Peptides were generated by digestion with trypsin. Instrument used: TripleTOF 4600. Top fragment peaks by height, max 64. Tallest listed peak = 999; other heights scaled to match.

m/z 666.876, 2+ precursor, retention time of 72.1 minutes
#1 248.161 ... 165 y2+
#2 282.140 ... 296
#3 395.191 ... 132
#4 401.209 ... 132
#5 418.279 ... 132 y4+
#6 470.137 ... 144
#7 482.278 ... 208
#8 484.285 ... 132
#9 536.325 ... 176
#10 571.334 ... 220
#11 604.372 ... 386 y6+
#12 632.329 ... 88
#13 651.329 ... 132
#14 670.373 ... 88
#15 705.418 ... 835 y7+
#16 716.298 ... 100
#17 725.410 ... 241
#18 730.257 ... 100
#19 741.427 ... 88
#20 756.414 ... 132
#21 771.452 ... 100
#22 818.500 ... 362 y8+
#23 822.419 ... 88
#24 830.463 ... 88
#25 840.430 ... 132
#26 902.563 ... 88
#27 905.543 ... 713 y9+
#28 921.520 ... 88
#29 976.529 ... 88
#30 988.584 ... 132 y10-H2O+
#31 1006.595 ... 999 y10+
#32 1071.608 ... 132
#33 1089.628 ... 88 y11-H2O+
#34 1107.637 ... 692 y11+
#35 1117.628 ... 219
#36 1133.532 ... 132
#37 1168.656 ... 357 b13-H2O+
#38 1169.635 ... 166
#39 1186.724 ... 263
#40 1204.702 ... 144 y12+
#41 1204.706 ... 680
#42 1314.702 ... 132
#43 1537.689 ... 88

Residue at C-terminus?
K = lysine.

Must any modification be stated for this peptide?
No.

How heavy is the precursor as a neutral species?
Take the m/z, subtract 1.00728, multiply what remains by 2, and you get 1331.737 Da.

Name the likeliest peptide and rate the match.
GAPTTSLTSVAVTK (99%)

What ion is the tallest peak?
The peak at m/z 1006.595 belongs to y10+, i.e. the last 10 residues (TSLTSVAVTK), charge 1+.

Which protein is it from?
Alpha-aminoadipic semialdehyde dehydrogenase (aldh7a1.S, A0A1L8HR02), residues 220 to 233; it is shared, with other genes numbering 2.

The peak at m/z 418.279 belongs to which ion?
That's y4+ at m/z 418.279, in other words the last 4 residues (AVTK), charge 1+.